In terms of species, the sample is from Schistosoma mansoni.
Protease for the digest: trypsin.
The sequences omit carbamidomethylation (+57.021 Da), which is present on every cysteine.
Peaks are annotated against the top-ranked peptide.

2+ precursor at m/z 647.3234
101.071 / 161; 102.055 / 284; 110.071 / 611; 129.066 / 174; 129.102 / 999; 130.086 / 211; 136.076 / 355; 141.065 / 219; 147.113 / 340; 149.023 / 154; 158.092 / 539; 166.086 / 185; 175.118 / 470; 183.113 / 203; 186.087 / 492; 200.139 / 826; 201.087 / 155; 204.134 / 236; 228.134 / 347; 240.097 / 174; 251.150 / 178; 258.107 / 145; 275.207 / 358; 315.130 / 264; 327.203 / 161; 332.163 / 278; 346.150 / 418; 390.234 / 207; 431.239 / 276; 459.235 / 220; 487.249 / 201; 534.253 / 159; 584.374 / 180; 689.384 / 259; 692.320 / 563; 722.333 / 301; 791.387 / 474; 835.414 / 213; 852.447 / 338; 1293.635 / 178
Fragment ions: y1 = 175.118, y6 = 722.333, y7 = 835.414, b3 = 346.150, b4 = 459.235, y1-NH3 = 158.092, a4 = 431.239, prec = 1293.635, imm Q = 101.071, imm H = 110.071
Peptide matches:
* (-17.03)-QPHIIHAHSDR (prob. 90%)
Mods: cyclisation to pyroglutamate on the N-terminus
Molecular formula: C56H84N20O16
Bonds covered: 4 of 10
Observed mass: 1292.632 Da
Stretches of unproven order: Q1-H3, H6-D10